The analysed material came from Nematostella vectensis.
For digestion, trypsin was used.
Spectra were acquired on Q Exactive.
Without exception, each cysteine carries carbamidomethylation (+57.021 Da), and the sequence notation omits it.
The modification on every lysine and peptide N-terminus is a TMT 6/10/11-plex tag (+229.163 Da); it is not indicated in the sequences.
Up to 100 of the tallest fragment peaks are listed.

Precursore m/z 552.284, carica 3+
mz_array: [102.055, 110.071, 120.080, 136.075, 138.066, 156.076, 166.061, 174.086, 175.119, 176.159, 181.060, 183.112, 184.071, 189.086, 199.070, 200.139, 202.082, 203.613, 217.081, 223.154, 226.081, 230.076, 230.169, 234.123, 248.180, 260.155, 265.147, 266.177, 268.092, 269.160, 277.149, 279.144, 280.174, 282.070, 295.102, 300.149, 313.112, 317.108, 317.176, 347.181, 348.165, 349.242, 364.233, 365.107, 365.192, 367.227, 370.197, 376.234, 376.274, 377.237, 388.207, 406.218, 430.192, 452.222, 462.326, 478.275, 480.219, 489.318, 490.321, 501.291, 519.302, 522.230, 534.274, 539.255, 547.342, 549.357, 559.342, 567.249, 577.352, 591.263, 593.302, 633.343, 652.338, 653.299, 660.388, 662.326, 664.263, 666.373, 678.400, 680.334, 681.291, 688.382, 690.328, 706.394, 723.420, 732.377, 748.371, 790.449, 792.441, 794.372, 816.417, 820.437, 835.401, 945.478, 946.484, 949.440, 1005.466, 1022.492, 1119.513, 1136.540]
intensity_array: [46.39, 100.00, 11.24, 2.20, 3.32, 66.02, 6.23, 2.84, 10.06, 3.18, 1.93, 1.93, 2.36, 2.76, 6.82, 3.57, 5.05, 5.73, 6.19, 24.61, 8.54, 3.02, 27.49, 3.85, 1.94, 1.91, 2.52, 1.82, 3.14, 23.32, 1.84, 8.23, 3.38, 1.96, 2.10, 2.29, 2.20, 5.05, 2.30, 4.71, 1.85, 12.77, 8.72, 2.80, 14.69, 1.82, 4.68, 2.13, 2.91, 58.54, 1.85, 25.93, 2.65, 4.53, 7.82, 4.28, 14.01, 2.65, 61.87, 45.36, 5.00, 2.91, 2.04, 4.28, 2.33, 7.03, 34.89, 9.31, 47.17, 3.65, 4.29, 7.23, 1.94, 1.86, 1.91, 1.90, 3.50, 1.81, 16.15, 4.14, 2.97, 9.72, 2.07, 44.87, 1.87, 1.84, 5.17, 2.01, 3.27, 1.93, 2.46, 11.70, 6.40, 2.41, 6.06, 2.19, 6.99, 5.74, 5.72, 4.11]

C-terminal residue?
Histidine (H)

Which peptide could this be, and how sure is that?
FLSENSDNIHIH
Estimated confidence: 99%

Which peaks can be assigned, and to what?
110.071: immonium H
156.076: y1
490.321: b2
377.237: b1
577.352: b3
102.055: immonium E
501.291: y4-H2O
706.394: b4
559.342: b3-H2O
230.169: intact tag
406.218: y3
269.160: y2
678.400: a4
365.192: NIH internal
480.219: DNIH internal
349.242: a1
820.437: b5
120.080: immonium F
688.382: b4-H2O
364.233: IHI internal
462.326: a2
633.343: y5
549.357: a3
1005.466: b7-NH3
199.070: SE-H2O internal
835.401: y7
217.081: SE internal
1022.492: b7
203.613: y3(2+)
1119.513: b8-NH3
748.371: y6
202.082: NS internal
317.108: NSD internal
519.302: y4
478.275: NIHI internal
1136.540: b8
138.066: y1-H2O
792.441: a5
230.076: DN internal
174.086: NS-CO internal
189.086: SE-CO internal
430.192: SDNI internal
184.071: NS-H2O internal
317.176: y5(2+)
949.440: y8
260.155: y4(2+)
388.207: y3-H2O

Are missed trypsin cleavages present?
Zero missed sites.

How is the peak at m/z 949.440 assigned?
The signal at m/z 949.440 corresponds to y8, namely the last 8 residues (NSDNIHIH), charge 1+.

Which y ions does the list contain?
y1, y2, y3, y4, y5, y6, y7 and y8.

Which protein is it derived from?
ZP domain-containing protein (NEMVEDRAFT_v1g204835, A7S0C8), residues 288 to 299.